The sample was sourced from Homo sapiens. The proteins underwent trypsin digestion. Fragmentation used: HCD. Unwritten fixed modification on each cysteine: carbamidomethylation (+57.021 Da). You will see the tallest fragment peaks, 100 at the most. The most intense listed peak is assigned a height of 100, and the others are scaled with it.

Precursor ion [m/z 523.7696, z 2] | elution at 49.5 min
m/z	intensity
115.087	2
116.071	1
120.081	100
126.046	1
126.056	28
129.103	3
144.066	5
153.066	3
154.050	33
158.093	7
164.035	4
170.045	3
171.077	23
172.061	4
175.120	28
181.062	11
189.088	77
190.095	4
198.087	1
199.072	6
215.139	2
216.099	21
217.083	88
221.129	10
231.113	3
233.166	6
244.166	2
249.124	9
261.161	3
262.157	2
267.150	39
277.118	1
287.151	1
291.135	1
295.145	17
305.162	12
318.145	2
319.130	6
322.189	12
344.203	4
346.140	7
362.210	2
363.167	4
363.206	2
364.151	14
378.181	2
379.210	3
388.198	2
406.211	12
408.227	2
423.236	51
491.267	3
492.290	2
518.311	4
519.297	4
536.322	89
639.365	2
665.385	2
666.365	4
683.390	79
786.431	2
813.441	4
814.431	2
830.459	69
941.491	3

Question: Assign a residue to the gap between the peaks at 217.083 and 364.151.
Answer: The gap comes to 147.068. The residue that fits is phenylalanine (F), residue mass 147.068.

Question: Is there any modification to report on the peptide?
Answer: Yes. The peptide carries the following: deamidation on Q2.

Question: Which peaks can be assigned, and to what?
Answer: 120.08 is immonium F | 158.09 is y1-17 | 175.12 is y1 | 189.09 is a2 | 199.07 is b2-18 | 215.14 is int. IT | 217.08 is b2 | 221.13 is int. TF-28 | 231.11 is int. TF-18 | 233.17 is int. FI-28 | 249.12 is int. TF | 261.16 is int. FI | 267.15 is int. FF-28 | 277.12 is int. Q(deam)F | 295.15 is int. FF | 305.16 is y2-17 | 322.19 is y2 | 346.14 is b3-18 | 362.21 is int. FIT | 364.15 is b3 | 406.21 is y3-17 | 408.23 is int. FFI | 423.24 is y3 | 518.31 is y4-18 | 519.30 is y4-17 | 536.32 is y4 | 665.39 is y5-18 | 666.37 is y5-17 | 683.39 is y5 | 830.46 is y6 | 941.49 is y7-18

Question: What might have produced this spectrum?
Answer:
* SQ(deam)FFITFR 0.99

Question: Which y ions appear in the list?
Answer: y1, y2, y3, y4, y5 and y6.